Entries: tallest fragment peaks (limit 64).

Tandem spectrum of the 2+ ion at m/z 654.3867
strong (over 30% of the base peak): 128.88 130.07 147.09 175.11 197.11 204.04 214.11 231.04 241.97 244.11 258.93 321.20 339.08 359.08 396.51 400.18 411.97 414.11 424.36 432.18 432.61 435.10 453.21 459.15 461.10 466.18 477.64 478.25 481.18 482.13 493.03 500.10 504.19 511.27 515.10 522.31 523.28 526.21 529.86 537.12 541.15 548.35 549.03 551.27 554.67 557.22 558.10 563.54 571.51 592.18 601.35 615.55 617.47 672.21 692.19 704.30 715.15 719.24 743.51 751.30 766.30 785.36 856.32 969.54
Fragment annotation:
147.09	y1 +K
204.04	y2 +G
500.10	y6
557.22	y7 +G
672.21	y8 +D
785.36	y9 +I
856.32	y10 +A
969.54	y11 +I
339.08	b3 +KPI
751.30	b7
Call: KPIIAIDGPAGAGK - 0.99
Calculated mass: 1306.7609 Da | Share of listed intensity explained: 19% | Bond coverage: 8 of 13 | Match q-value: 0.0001 | Species: Trichodesmium erythraeum | Precursor neutral mass: 1306.759 Da | Order not fixed by the main ion series: K1-I3, P9-A12

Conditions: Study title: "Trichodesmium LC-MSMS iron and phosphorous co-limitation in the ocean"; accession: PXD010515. The sample was obtained from Trichodesmium erythraeum IMS101. Experimental condition: strain: IMS101. Enzyme used for proteolysis: trypsin. The experiment used Orbitrap Fusion as its mass spectrometer. Fragment m/z values are accurate only to about 0.5.